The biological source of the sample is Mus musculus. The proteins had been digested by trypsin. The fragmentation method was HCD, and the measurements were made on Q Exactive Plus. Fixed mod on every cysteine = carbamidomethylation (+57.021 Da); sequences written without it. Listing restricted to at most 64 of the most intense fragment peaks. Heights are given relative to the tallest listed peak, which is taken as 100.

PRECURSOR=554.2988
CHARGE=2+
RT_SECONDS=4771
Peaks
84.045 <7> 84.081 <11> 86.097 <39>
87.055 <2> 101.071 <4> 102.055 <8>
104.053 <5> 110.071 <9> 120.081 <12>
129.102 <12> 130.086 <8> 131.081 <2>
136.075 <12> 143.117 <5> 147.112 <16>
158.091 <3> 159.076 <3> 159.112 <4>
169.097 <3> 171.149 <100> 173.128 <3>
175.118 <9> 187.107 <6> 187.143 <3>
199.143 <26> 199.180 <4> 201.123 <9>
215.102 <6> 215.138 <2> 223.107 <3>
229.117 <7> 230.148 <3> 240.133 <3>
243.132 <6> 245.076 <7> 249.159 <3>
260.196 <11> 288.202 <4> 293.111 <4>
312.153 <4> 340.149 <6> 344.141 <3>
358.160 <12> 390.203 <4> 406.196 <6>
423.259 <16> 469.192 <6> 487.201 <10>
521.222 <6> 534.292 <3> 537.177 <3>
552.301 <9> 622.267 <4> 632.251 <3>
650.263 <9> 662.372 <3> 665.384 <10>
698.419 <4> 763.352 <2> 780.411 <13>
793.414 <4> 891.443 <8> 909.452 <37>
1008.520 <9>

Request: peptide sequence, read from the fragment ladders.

The precursor appears at m/z 554.2988 with charge 2+; its neutral mass is 1106.583 Da.

y series, read from the C-terminus, starting from water plus a proton (19.018):
y1 147.112: +128.094 = K
y2 260.196: +113.084 = L/I
y3 423.259: +163.063 = Y
y4 552.301: +129.042 = E
y5 665.384: +113.083 = L/I
y6 780.411: +115.027 = D
y7 909.452: +129.041 = E
y8 1008.520: +99.068 = V
How far from the last y ion to MH+? 99.07 = V

It matches VVEDIEYLK, which is 1106.586 Da by calculation. The steps do not tell L from I, so the letters chosen there are not shown by the ladders.

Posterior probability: 99%
Peak assignments:
84.045 → E-H2O immonium
84.081 → K-NH3 immonium
86.097 → L/I immonium
102.055 → E immonium
129.102 → y1-H2O
130.086 → y1-NH3
136.075 → Y immonium
147.112 → y1
171.149 → a2
199.143 → b2
201.123 → VE-CO internal
215.138 → IE-CO internal
229.117 → VE internal
243.132 → IE internal
245.076 → ED internal
260.196 → y2
293.111 → EY internal
340.149 → EDI-H2O internal
344.141 → VED internal
358.160 → EDI internal
406.196 → IEY internal
423.259 → y3
487.201 → EDIE internal
521.222 → DIEY internal
534.292 → y4-H2O
552.301 → y4
665.384 → y5
780.411 → y6
891.443 → y7-H2O
909.452 → y7
1008.520 → y8